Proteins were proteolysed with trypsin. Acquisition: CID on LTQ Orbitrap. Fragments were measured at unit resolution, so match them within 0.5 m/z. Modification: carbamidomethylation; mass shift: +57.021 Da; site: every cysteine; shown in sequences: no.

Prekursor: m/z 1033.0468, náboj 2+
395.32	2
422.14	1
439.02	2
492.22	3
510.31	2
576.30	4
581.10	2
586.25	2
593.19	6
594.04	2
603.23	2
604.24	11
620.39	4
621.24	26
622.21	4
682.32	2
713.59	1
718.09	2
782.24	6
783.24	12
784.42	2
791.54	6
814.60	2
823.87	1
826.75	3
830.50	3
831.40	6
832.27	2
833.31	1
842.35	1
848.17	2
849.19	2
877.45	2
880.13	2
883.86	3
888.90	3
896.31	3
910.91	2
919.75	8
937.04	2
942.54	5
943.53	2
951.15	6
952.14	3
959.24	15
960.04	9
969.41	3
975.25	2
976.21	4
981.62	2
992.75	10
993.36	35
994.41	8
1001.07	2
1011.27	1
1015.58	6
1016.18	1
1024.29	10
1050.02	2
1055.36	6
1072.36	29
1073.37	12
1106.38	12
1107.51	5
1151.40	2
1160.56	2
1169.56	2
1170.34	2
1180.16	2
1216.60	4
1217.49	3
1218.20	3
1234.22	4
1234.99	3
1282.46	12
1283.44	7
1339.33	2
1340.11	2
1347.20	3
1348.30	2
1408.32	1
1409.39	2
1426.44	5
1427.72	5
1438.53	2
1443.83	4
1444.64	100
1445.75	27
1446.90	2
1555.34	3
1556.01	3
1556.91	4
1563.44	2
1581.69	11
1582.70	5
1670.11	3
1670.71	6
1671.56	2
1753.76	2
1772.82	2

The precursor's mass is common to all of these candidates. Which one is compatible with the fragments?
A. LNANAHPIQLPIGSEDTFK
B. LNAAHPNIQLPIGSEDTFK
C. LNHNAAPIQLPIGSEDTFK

A: LNANAHPIQLPIGSEDTFK.

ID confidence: 0.99
Assignments:
| m/z | ion |
|---|---|
| 492.22 | y4-H2O |
| 510.31 | y4 |
| 593.19 | a6 |
| 603.23 | b6-H2O |
| 604.24 | b6-NH3 |
| 621.24 | b6 |
| 783.24 | y7 |
| 784.42 | y7 13C |
| 831.40 | b8 |
| 832.27 | b8 13C |
| 883.86 | y16++ |
| 896.31 | y8 |
| 919.75 | y17++ |
| 959.24 | b9 |
| 993.36 | y9 |
| 994.41 | y9 13C |
| 1055.36 | b10-NH3 |
| 1072.36 | b10 |
| 1073.37 | b10 13C |
| 1106.38 | y10 |
| 1107.51 | y10 13C |
| 1169.56 | b11 |
| 1216.60 | y11-H2O |
| 1282.46 | b12 |
| 1283.44 | b12 13C |
| 1427.72 | y13-NH3 |
| 1444.64 | y13 |
| 1445.75 | y13 13C |
| 1581.69 | y14 |
| 1582.70 | y14 13C |
| 1670.71 | b16 |
| 1671.56 | b16 13C |
| 1753.76 | b17-H2O |